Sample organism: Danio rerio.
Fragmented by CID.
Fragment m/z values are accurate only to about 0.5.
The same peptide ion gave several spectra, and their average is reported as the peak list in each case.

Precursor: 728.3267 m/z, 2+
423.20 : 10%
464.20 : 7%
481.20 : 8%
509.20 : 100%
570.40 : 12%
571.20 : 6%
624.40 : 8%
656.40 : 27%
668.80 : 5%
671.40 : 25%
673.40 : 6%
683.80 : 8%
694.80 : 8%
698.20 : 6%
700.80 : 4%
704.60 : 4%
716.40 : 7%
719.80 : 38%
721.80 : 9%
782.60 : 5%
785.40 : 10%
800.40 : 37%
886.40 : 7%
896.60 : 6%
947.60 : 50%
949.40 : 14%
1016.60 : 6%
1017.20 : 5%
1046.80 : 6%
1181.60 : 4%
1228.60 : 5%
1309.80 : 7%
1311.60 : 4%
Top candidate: Q(pyro)PSNVFETM(ox)FEK (near certain, 99%)
PTMs: cyclisation to pyroglutamate on Q1 and oxidation on M9 | Formula: C65H94N14O22S | Calculated monoisotopic mass: 1454.6388 Da | Intensity explained: 76% | Bond coverage: 7 of 11 | Order taken from the database: Q1-P2, S3-V5, F10-E11
Assignments: 423.20 is y3, 481.20 is a5, 509.20 is b5, 570.40 is y4, 624.40 is y10++, 656.40 is b6, 671.40 is y5, 719.80 is p-H2O++, 782.60 is y6-H2O, 785.40 is b7, 800.40 is y6, 886.40 is b8, 947.60 is y7, 1016.60 is b9-NH3, 1309.80 is b11